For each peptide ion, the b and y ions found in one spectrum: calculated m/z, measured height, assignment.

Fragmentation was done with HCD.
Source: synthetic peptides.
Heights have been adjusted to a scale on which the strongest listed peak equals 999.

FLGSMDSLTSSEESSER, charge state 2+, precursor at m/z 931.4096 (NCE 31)
  175.119 170 <y1>
  261.160 290 <b2>
  304.162 30 <y2>
  318.181 130 <b3>
  391.194 40 <y3>
  405.213 40 <b4>
  478.226 180 <y4>
  607.268 170 <y5>
  651.281 40 <b6>
  736.311 100 <y6>
  738.313 30 <b7>
  823.343 310 <y7>
  910.375 639 <y8>
  1011.423 999 <y9>
  1124.507 360 <y10>
  1211.539 410 <y11>
  1326.566 440 <y12>
  1457.606 160 <y13>
  1544.638 40 <y14>
  1601.660 250 <y15>

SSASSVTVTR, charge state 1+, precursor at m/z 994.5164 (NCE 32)
  175.119 999 <y1>
  246.108 110 <b3>
  276.167 160 <y2>
  333.140 170 <b4>
  375.235 160 <y3>
  420.173 160 <b5>
  476.283 140 <y4>
  519.241 170 <b6>
  620.289 230 <b7>
  662.383 110 <y6>
  719.357 120 <b8>
  820.452 130 <y8>

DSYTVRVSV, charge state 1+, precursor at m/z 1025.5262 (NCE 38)
  203.066 174 <b2>
  205.118 109 <y2>
  366.130 358 <b3>
  460.288 239 <y4>
  467.177 717 <b4>
  559.356 152 <y5>
  660.404 76 <y6>
  722.347 500 <b6>
  821.415 119 <b7>
  908.447 163 <b8>
  910.499 999 <y8>

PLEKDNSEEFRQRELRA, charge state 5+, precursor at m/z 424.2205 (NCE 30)
  211.144 140 <b2>
  246.156 20 <y2>
  292.158 80 <b5++>
  340.187 100 <b3>
  359.209 769 <y8+++>
  386.725 90 <y6++>
  402.223 290 <y9+++>
  445.237 240 <y10+++>
  457.217 20 <b8++>
  474.248 609 <y11+++>
  512.262 729 <y12+++>
  521.738 20 <b9++>
  538.310 50 <y8++>
  550.605 979 <y13+++>
  583.309 60 <b5>
  593.303 999 <y14+++>
  602.831 30 <y9++>
  624.646 90 <b15+++>
  636.317 629 <y15+++>
  710.868 30 <y11++>
  767.890 30 <y12++>
  825.403 70 <y13++>

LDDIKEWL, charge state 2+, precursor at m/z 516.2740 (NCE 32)
  132.102 935 <y1>
  229.118 999 <b2>
  318.181 191 <y2>
  344.145 872 <b3>
  447.224 64 <y3>
  575.319 808 <y4>
  585.324 106 <b5>
  688.403 361 <y5>
  714.367 340 <b6>
  803.430 659 <y6>
  900.446 319 <b7>
  918.457 765 <y7>

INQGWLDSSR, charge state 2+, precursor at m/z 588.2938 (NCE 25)
  175.119 30 <y1>
  228.134 490 <b2>
  262.151 50 <y2>
  349.183 220 <y3>
  356.193 260 <b3>
  382.190 20 <y6++>
  413.214 80 <b4>
  464.210 480 <y4>
  474.730 340 <y8++>
  531.752 400 <y9++>
  577.294 759 <y5>
  599.294 90 <b5>
  712.378 30 <b6>
  763.373 330 <y6>
  820.395 999 <y7>
  827.405 20 <b7>
  948.453 589 <y8>
  1062.496 170 <y9>

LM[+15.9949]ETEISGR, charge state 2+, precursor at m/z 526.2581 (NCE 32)
  175.119 30 <y1>
  232.140 40 <y2>
  261.127 320 <b2>
  319.172 180 <y3>
  390.169 70 <b3>
  432.257 180 <y4>
  469.716 120 <y8++>
  491.217 20 <b4>
  561.299 190 <y5>
  620.260 20 <b5>
  662.347 410 <y6>
  791.389 999 <y7>
  938.425 100 <y8>

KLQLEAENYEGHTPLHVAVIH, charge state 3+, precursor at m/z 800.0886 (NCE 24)
  156.077 999 <y1>
  242.186 70 <b2>
  269.161 330 <y2>
  368.229 70 <y3>
  370.245 90 <b3>
  439.266 100 <y4>
  443.269 50 <y8++>
  483.329 70 <b4>
  493.793 60 <y9++>
  538.335 50 <y5>
  562.322 40 <y10++>
  590.833 100 <y11++>
  612.372 50 <b5>
  655.354 20 <y12++>
  675.394 50 <y6>
  683.409 30 <b6>
  706.844 300 <b12++>
  757.368 679 <b13++>
  793.907 80 <y14++>
  812.451 50 <b7>
  858.429 40 <y15++>
  862.436 60 <b15++>
  885.531 460 <y8>
  893.947 110 <y16++>
  926.494 40 <b8>
  930.966 90 <b16++>
  958.469 100 <y17++>
  980.500 110 <b17++>
  986.578 100 <y9>
  1015.010 170 <y18++>
  1016.018 200 <b18++>
  1065.553 380 <b19++>
  1079.040 140 <y19++>
  1122.095 450 <b20++>
  1135.582 140 <y20++>
  1180.659 20 <y11>
  1218.600 50 <b10>
  1275.622 40 <b11>

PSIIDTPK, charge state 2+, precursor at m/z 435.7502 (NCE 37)
  147.113 170 <y1>
  185.092 330 <b2>
  244.166 999 <y2>
  298.176 110 <b3>
  345.213 250 <y3>
  411.260 20 <b4>
  460.240 140 <y4>
  526.287 40 <b5>
  573.324 200 <y5>
  686.408 140 <y6>
  773.440 350 <y7>

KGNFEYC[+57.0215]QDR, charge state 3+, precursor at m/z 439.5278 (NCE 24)
  175.119 130 <y1>
  288.642 20 <b5++>
  289.621 150 <y4++>
  290.146 180 <y2>
  300.167 80 <b3>
  371.153 230 <y5++>
  418.204 839 <y3>
  447.235 390 <b4>
  576.278 839 <b5>
  578.235 999 <y4>
  739.341 350 <b6>
  741.298 579 <y5>

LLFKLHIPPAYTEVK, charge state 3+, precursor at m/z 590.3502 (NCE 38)
  147.113 829 <y1>
  227.175 500 <b2>
  246.181 340 <y2>
  375.224 180 <y3>
  404.216 340 <y7++>
  452.742 450 <y8++>
  476.271 210 <y4>
  502.339 140 <b4>
  615.423 200 <b5>
  710.372 340 <y6>
  752.482 599 <b6>
  807.425 799 <y7>
  865.566 190 <b7>
  904.477 999 <y8>

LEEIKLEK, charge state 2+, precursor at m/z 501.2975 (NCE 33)
  147.113 280 <y1>
  243.134 749 <b2>
  276.155 120 <y2>
  315.713 20 <y5++>
  372.177 320 <b3>
  380.234 50 <y6++>
  389.239 320 <y3>
  444.755 160 <y7++>
  517.334 370 <y4>
  613.356 270 <b5>
  630.419 340 <y5>
  726.440 50 <b6>
  759.461 999 <y6>
  855.482 50 <b7>
  888.504 619 <y7>